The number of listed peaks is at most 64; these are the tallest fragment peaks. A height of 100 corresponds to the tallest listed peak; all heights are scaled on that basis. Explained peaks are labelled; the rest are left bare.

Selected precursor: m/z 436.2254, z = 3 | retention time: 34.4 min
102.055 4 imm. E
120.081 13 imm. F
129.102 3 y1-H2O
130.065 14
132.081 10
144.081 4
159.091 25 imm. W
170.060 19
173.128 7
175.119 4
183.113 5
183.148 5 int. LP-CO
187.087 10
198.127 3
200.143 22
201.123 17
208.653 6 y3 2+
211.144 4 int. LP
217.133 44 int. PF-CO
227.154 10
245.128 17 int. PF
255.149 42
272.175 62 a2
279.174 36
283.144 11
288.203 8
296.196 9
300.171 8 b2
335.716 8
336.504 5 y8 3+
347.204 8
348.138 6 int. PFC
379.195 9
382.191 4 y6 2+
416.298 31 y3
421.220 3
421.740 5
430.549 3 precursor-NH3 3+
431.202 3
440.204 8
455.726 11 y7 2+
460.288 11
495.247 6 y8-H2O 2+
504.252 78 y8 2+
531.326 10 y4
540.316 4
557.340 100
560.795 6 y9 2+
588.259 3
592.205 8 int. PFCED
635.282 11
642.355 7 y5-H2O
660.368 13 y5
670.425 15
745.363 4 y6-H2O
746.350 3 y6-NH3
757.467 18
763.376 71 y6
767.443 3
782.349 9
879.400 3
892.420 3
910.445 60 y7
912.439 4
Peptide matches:
- WLPFCEDLRK - 0.85
- WLPFCEDIRK - 0.15
Formula: C61H91N15O15S | Precursor mass error: +0.3 ppm | Cleavages seen: 7 of 9 | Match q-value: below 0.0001 | Source protein: Uncharacterized protein (Amuc_1219, B2URF9) | Location: 67-76 | Organism: Akkermansia muciniphila | Observed mass: 1305.654 Da | Order not shown by the fragments: L8-K10

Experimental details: The sample originates from Akkermansia muciniphila ATCC BAA-835. Digestion: trypsin. Precursors were fragmented using HCD; instrument: Orbitrap Exploris 480.